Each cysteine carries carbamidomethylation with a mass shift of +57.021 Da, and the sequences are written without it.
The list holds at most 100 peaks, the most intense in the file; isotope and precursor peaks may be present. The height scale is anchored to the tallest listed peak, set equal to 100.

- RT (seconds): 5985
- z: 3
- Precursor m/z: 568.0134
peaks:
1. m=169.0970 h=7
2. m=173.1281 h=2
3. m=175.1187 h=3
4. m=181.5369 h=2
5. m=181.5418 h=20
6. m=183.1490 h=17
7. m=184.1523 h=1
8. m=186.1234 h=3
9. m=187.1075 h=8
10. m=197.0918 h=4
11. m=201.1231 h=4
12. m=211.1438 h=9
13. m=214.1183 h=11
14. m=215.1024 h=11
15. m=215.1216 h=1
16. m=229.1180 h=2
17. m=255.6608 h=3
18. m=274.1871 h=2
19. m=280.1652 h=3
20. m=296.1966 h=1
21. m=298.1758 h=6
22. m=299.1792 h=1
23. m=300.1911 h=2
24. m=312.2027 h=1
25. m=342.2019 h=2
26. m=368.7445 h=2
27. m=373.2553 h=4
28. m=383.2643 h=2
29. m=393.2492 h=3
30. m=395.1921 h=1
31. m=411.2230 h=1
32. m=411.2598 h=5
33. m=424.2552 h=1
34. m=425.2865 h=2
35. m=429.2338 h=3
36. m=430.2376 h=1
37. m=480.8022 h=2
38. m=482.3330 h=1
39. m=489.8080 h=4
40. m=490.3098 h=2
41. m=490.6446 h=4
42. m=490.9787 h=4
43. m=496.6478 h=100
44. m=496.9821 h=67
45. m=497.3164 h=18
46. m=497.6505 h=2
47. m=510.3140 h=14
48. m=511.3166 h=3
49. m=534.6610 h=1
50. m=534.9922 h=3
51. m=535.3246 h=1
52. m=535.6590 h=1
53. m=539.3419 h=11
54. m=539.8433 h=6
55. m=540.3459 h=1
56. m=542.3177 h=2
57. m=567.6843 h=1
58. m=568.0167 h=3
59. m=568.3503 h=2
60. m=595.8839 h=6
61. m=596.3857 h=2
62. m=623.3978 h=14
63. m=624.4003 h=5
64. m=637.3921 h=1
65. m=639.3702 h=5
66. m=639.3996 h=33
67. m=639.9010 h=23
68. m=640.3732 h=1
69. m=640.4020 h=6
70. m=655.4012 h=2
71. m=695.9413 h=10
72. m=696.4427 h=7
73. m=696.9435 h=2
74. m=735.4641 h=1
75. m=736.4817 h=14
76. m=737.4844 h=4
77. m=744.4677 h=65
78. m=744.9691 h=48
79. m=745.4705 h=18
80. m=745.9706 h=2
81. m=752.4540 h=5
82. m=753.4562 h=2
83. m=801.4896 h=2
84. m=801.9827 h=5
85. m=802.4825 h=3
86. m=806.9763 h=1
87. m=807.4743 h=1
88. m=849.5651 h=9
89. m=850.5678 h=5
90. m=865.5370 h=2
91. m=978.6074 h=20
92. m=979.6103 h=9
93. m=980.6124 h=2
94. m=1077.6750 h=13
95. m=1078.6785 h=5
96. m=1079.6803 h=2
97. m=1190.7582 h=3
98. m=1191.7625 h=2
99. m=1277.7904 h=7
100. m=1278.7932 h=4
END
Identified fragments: y1 at 175.1187 | y2 at 274.1871 | y3 at 373.2553 | y4 at 510.3140 | y4^2 at 255.6608 | y5 at 623.3978 | y5^2 at 312.2027 | y6 at 736.4817 | y6^2 at 368.7445 | y7 at 849.5651 | y7^2 at 425.2865 | y8 at 978.6074 | y8^2 at 489.8080 | y9 at 1077.6750 | y9^2 at 539.3419 | y10 at 1190.7582 | y10^2 at 595.8839 | y11 at 1277.7904 | y11^2 at 639.3996 | y12^2 at 695.9413 | y13^2 at 744.4677 | y13^3 at 496.6478 | y14^2 at 801.9827 | y14^3 at 534.9922 | b2 at 215.1024 | y8-H2O^2 at 480.8022 | y13-H2O^2 at 735.4641 | b2-H2O at 197.0918 | a2 at 187.1075 | p^3 at 568.0167 | internal-LS-CO at 173.1281 | internal-PL-CO at 183.1490 | internal-LS at 201.1231 | internal-PL at 211.1438 | internal-VE at 229.1180 | internal-PLS-H2O at 280.1652 | internal-PLS at 298.1758 | internal-SLV at 300.1911 | internal-LVE at 342.2019 | internal-PLSL at 411.2598 | internal-SLVE at 429.2338 | internal-PLSLVE at 639.3702 | internal-PL-CO+i at 184.1523 | internal-PLS+i at 299.1792 | internal-SLVE+i at 430.2376 | y8^2+i at 490.3098 | y13^3+i at 496.9821 | y13^3+2i at 497.3164 | y13^3+3i at 497.6505 | y4+i at 511.3166 | y14^3+i at 535.3246 | y14^3+2i at 535.6590 | y9^2+i at 539.8433 | y9^2+2i at 540.3459 | p^3+i at 568.3503 | y10^2+i at 596.3857 | y5+i at 624.4003 | y11^2+i at 639.9010 | internal-PLSLVE+i at 640.3732 | y11^2+2i at 640.4020 | y12^2+i at 696.4427 | y12^2+2i at 696.9435 | y6+i at 737.4844 | y13^2+i at 744.9691 | y13^2+2i at 745.4705 | y13^2+3i at 745.9706 | y14^2+i at 802.4825 | y7+i at 850.5678 | y8+i at 979.6103 | y8+2i at 980.6124 | y9+i at 1078.6785 | y9+2i at 1079.6803 | y10+i at 1191.7625 | y11+i at 1278.7932
Peptide: VN(deam)PLSLVEIILHVVR
Est. probability: 95%
Lower-ranked matches: n/a
PTMs: deamidation on N2; Molecular formula: C79H136N20O21; Theoretical neutral mass: 1701.0189 Da; Precursor error: -0.3 ppm; Bonds covered: 14 of 14; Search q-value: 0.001; Protein: 26S proteasome non-ATPase regulatory subunit 13 (PSMD13, Q9UNM6); Residues: 71-85; Taxon: Homo sapiens; Measured neutral mass: 1701.018 Da

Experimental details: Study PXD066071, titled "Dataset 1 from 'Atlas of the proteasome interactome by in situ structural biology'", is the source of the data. Organism of origin: Homo sapiens. Proteolysis: trypsin. The data come from Orbitrap Eclipse.